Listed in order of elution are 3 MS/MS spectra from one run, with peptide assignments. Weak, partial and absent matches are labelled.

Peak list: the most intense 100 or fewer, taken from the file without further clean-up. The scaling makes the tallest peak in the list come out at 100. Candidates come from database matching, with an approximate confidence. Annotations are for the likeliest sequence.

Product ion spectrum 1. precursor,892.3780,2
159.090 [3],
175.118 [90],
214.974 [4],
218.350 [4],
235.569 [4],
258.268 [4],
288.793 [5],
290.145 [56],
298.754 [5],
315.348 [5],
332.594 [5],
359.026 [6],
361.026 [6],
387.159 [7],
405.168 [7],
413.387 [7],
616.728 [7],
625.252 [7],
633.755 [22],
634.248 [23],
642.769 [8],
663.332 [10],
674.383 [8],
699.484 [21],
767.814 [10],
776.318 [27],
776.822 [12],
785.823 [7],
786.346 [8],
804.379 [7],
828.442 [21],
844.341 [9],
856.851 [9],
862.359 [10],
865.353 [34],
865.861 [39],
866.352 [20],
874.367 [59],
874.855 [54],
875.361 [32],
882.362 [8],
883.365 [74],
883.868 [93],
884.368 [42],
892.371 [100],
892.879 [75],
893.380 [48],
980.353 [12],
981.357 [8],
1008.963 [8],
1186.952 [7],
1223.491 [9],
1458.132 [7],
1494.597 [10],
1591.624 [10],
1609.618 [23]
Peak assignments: no assignments
Top hit: unassigned

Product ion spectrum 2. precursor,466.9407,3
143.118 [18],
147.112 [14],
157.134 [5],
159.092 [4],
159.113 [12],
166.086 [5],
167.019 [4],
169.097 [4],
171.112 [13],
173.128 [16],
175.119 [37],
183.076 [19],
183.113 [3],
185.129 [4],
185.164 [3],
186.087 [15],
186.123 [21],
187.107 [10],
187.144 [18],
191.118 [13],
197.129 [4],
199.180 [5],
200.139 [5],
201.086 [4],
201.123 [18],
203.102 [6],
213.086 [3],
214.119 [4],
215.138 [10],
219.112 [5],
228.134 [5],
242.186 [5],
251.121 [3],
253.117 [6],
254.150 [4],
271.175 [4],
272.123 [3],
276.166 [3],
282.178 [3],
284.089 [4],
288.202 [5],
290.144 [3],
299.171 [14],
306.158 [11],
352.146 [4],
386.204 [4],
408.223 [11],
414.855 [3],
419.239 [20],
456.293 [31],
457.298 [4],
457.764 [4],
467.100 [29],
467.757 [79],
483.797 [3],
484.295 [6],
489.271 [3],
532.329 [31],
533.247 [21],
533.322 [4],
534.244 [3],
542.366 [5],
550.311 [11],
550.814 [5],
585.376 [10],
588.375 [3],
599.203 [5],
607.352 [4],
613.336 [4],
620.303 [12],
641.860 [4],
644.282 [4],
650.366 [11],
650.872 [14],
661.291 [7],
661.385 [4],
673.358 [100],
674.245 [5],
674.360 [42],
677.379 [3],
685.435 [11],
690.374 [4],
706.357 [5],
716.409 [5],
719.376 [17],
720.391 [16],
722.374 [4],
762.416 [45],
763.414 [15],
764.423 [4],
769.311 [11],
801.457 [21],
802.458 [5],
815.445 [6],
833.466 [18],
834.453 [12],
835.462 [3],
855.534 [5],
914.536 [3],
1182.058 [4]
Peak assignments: a_2 159.11; b_2-H2O 169.10; y_1 175.12; b_2 187.11; b_3-H2O 282.18; int LAN 299.17; int SLAN 386.20; y_8 2+ 457.76; y_4 489.27; y_10 2+ 550.31; y_10 2+ isotope 550.81; y_12-NH3 2+ 641.86; y_12 2+ 650.37; y_12 2+ isotope 650.87; y_6 673.36; y_6 isotope 674.36; y_7 801.46; y_7 isotope 802.46; y_8 914.54
Top hit: VSLANLKPSLNSR (90%)
Modifications: none
Chemical formula: C60H107N19O19
Monoisotopic mass: 1397.7991 Da
Share of listed intensity explained: 28%
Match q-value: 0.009
Taxon: Rattus norvegicus

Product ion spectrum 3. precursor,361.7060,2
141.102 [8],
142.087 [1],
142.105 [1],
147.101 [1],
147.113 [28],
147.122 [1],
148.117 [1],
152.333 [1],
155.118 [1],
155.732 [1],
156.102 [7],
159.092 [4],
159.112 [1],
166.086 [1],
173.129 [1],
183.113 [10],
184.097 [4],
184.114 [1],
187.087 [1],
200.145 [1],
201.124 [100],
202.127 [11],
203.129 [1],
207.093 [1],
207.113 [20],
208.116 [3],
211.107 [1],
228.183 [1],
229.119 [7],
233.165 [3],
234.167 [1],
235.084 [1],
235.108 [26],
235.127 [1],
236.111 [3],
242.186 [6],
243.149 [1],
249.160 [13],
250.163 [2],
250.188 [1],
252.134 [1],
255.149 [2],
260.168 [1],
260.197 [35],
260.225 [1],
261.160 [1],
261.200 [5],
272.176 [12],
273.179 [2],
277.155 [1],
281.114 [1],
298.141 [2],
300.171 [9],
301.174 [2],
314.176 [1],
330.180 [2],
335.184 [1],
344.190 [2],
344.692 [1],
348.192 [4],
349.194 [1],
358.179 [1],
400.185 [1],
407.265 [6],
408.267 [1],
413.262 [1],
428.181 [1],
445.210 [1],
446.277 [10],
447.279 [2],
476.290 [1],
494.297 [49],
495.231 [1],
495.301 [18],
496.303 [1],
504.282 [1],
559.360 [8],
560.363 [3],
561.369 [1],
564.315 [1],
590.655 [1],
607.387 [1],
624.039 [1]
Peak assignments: no assignments
Top hit: unknown

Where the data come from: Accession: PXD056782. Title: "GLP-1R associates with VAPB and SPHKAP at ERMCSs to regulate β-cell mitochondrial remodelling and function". The material is from Rattus norvegicus. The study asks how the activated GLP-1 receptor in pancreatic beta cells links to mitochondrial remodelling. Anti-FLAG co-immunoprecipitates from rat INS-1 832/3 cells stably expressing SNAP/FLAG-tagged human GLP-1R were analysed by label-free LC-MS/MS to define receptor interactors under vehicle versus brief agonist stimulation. The sample: material: beta cell line (insulinoma cells); extract: anti-FLAG co-immunoprecipitate, on-bead tryptic digest. Digested with trypsin. Fragment spectra were generated by HCD and measured on Q Exactive.